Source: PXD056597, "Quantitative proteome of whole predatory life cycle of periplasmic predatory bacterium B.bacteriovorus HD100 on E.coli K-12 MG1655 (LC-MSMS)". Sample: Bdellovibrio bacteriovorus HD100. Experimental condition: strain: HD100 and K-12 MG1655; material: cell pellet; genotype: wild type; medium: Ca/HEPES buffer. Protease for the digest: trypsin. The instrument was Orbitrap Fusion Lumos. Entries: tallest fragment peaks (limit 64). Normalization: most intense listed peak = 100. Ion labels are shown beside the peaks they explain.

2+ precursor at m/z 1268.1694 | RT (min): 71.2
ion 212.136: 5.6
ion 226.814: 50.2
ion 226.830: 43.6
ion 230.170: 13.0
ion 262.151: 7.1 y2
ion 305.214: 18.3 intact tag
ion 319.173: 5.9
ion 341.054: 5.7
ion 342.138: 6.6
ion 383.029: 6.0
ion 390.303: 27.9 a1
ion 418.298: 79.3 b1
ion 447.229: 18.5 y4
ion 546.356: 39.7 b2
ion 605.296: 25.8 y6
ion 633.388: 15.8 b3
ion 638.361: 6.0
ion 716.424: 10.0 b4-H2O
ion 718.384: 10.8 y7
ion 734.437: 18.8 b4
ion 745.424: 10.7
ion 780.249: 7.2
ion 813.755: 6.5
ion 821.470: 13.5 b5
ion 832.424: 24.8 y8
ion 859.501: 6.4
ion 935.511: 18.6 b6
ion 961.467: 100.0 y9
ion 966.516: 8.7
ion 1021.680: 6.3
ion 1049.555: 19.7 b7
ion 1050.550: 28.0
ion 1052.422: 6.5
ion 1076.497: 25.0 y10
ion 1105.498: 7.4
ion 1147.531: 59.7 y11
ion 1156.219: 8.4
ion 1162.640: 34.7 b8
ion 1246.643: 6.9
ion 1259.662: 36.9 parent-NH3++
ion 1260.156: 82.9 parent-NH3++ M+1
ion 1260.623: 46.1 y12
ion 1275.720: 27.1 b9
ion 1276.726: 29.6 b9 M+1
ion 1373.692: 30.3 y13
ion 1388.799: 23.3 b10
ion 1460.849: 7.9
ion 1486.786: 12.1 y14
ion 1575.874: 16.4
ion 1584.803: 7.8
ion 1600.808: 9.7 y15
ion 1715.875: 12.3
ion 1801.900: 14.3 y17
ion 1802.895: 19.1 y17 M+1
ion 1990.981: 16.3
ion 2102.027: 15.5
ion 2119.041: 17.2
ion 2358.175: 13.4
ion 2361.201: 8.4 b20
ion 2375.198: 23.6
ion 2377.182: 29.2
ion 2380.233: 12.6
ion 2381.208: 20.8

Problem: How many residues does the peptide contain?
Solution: 21 residues long.

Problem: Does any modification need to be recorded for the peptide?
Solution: Yes, it carries a TMTpro tag on the N-terminus.

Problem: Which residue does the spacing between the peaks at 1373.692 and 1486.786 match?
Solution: The separation is 113.094, consistent with leucine or isoleucine (L/I) at residue mass 113.084.

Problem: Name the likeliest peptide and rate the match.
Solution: {"(tmtpro)-LQSTSNNLLIADENLSAANSR": 0.99}

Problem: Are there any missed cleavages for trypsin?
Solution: None were missed.

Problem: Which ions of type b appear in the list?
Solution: b1, b2, b3, b4, b5, b6, b7, b8, b9, b10 and b20.

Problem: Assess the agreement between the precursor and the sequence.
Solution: The theoretical m/z is 1268.1703, which gives an error of -0.7 ppm.